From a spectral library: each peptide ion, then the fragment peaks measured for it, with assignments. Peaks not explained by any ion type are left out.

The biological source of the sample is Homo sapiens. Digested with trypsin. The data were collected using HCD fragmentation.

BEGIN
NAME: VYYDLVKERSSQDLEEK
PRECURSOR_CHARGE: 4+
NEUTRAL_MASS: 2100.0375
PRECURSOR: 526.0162
Peak m/z  Rel. Int.  Ion
102.055  0.04  imm(E)
129.102  0.15  y1-H2O
130.086  0.08  y1-NH3
136.076  1.00  imm(Y)
147.113  0.11  y1
201.123  0.03  int. DL-CO
229.118  0.03  int. DL
235.144  0.26  a2
251.102  0.04  int. YD-CO
258.144  0.13  y2-H2O
263.138  0.05  b2
276.155  0.13  y2
279.098  0.10  int. YD
299.139  0.27  int. YY-CO
327.134  0.04  int. YY
387.187  0.04  y3-H2O
392.181  0.06  int. YDL
442.160  0.12  int. YYD
518.282  0.07  y4
520.945  0.06  y13^3
559.286  0.07  y14^3
610.790  0.05  y10^2
613.642  0.21  y15^3
667.997  0.18  y16^3
668.331  0.24  y16^3+i
674.838  0.21  y11^2
724.372  0.19  y12^2
780.914  0.15  y13^2
838.427  0.36  y14^2
919.957  0.11  y15^2
1073.521  0.04  y9-H2O
END
Probability: 0.99